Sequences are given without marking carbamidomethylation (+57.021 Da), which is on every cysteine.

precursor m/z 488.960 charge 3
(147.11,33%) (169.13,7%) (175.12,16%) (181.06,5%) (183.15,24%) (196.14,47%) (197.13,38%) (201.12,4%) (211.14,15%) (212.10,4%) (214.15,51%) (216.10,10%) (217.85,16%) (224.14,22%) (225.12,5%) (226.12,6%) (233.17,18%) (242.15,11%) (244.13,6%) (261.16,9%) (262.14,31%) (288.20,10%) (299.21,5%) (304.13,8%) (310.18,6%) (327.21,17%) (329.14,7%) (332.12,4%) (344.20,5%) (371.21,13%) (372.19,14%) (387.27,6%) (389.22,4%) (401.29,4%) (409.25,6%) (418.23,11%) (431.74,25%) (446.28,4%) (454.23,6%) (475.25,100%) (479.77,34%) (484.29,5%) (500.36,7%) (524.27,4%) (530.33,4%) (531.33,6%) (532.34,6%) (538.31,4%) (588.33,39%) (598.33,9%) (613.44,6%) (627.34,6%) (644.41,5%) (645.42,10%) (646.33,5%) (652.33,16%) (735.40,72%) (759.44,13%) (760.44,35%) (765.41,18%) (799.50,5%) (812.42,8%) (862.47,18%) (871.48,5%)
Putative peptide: RAVPNQGEILVIR
ID confidence: good
Close rivals: -
Mods: none | Share of listed intensity explained: 8% | Bonds covered: 8 of 12 | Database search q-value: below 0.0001 | Protein match: dynamin GTPase (DNM2, A0ABI0NJP7)
Matched peaks: y1 = 175.12, y2 = 288.20, y3 = 387.27, y4 = 500.36, y5 = 613.44, y7 = 799.50, b3 = 327.21, b5 = 538.31, a3 = 299.21

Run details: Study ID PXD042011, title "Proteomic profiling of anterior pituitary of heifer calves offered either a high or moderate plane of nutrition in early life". Material from Bos taurus was analysed. Conditions of this sample: material: anterior pituitary; time: 21 weeks of age. Protease for the digest: trypsin. Fragment spectra were generated by HCD and measured on Q Exactive HF.